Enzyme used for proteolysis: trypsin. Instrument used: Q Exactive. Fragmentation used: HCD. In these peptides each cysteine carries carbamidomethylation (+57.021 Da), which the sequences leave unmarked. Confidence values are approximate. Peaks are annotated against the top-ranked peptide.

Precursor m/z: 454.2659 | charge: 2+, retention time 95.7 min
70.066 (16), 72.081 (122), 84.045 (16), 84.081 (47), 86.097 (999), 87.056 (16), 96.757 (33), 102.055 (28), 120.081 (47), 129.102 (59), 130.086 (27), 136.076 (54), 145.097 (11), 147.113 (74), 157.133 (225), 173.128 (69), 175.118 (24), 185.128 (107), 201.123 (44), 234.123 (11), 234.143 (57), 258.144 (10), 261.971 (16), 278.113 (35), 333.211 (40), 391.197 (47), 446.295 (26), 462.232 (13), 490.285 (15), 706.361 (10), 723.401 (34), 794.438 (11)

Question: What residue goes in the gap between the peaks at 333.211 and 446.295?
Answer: A residue mass of 113.084, that of leucine or isoleucine (L/I), matches the observed gap of 113.084.

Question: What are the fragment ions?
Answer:
ion	m/z
immonium V	72.081
immonium K-NH3	84.081
immonium L/I	86.097
immonium N	87.056
y1-H2O	129.102
y1-NH3	130.086
immonium Y	136.076
y1	147.113
a2	157.133
b2	185.128
y2	234.143
internal-NY	278.113
y3	333.211
internal-NYI	391.197
y4	446.295
b4	462.232
y6	723.401
y7	794.438

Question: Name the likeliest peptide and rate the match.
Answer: LANYIVSK, 0.99